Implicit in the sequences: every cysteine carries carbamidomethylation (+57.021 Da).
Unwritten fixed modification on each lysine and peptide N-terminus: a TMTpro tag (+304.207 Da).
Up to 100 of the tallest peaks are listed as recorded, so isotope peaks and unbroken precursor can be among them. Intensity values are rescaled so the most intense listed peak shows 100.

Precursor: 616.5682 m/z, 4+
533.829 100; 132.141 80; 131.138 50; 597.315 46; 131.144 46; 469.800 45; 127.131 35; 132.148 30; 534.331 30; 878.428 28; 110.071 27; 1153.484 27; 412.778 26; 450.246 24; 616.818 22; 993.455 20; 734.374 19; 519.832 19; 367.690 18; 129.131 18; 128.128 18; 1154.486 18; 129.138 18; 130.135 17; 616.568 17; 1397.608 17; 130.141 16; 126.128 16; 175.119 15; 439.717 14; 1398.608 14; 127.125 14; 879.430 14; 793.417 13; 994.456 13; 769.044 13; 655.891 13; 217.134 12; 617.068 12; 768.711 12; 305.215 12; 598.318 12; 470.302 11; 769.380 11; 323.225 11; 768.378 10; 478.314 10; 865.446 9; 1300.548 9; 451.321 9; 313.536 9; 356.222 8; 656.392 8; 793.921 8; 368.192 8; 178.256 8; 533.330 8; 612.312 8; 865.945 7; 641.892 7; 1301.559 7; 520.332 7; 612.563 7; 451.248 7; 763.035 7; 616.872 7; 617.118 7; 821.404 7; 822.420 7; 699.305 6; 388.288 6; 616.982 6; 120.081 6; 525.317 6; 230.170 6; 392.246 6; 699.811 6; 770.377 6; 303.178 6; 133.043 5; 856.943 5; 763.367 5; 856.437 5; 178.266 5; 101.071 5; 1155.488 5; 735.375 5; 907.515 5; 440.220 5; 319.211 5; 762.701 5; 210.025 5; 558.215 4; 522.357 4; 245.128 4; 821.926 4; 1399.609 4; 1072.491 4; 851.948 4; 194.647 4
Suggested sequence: SKNQPFCDGSHFFQR [firm]
Elemental formula: C97[13C]14H165N27[15N]4O30S
Monoisotopic mass: 2462.2410 Da
Mass error: +1.1 ppm
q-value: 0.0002
Protein's organism: Mus musculus
Measured neutral mass: 2462.244 Da
Ion assignments:
101.071,immonium Q
110.071,immonium H
120.081,immonium F
126.128,reporter
127.125,reporter
127.131,reporter
128.128,reporter
129.131,reporter
129.138,reporter
130.135,reporter
130.141,reporter
131.138,reporter
131.144,reporter
132.141,reporter
132.148,reporter
133.043,immonium C(cam)
175.119,y(1)
217.134,internal PF-CO
245.128,internal PF
303.178,y(2)
305.215,cleaved tag
367.690,y(5) 2+
368.192,y(5) 2+ 13C
392.246,b(1)
412.778,b(2) 2+
439.717,y(7) 2+
440.220,y(7) 2+ 13C
450.246,y(3)
451.248,y(3) 13C
469.800,b(3) 2+
470.302,b(3) 2+ 13C
525.317,b(4)-NH3 2+
533.829,b(4) 2+
534.331,b(4) 2+ 13C
597.315,y(4)
598.318,y(4) 13C
612.312,prec-NH3 4+
612.563,prec-NH3 4+ 13C
616.568,prec 4+
616.818,prec 4+ 13C
617.068,prec 4+ 13C2
655.891,b(6) 2+
656.392,b(6) 2+ 13C
699.305,y(11) 2+
699.811,y(11) 2+ 13C
734.374,y(5)
735.375,y(5) 13C
793.417,b(8) 2+
793.921,b(8) 2+ 13C
821.404,y(6)
821.926,b(9) 2+
856.437,b(10)-H2O 2+
856.943,b(10)-H2O 2+ 13C
865.446,b(10) 2+
865.945,b(10) 2+ 13C
878.428,y(7)
879.430,y(7) 13C
993.455,y(8)
994.456,y(8) 13C
1153.484,y(9)
1154.486,y(9) 13C
1155.488,y(9) 13C2
1300.548,y(10)
1301.559,y(10) 13C
1397.608,y(11)
1398.608,y(11) 13C
1399.609,y(11) 13C2

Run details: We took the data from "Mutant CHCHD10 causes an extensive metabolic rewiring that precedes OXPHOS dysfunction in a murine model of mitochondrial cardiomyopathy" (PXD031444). The analysed material came from Mus musculus. Sample conditions: material: heart. Protein digestion was performed with trypsin. Instrument = Orbitrap Fusion Lumos; fragmentation = HCD.